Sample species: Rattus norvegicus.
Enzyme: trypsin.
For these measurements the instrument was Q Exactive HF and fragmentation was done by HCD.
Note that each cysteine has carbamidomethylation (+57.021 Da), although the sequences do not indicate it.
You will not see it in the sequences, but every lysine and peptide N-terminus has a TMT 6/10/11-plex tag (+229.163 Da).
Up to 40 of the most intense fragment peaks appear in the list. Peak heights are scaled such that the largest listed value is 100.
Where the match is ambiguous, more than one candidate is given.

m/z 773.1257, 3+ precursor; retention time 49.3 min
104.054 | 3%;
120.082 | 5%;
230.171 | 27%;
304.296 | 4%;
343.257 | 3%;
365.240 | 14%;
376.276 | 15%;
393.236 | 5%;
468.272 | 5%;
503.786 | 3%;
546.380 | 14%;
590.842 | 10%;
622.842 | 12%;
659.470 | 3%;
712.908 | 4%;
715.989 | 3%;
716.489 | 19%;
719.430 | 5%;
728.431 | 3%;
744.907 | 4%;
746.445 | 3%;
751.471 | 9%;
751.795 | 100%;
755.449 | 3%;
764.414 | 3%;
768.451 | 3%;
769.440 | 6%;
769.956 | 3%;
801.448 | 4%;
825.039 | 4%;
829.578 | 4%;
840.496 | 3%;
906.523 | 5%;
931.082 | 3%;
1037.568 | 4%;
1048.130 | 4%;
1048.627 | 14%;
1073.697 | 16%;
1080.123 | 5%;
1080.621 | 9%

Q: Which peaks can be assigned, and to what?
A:
mz,ion
104.054,immonium M
120.082,immonium F
230.171,intact tag
365.240,a1
376.276,y1
393.236,b1
546.380,y3
622.842,b6²⁺
659.470,y4
715.989,y9²⁺
716.489,y5
744.907,b8²⁺
751.795,prec-CH4SO³⁺
801.448,b9²⁺
825.039,y11²⁺
829.578,y6
1073.697,y8

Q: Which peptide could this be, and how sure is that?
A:
* YM(ox)EAFKPFLGIGLK	0.99

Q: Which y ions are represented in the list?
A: y1, y3, y4, y5, y6, y8, y9 and y11.

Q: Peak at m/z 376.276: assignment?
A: m/z 376.276 = y1; the last residue (K), charge 1+.

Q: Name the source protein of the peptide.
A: Importin subunit beta-1 (Kpnb1, P52296), residues 645 to 658.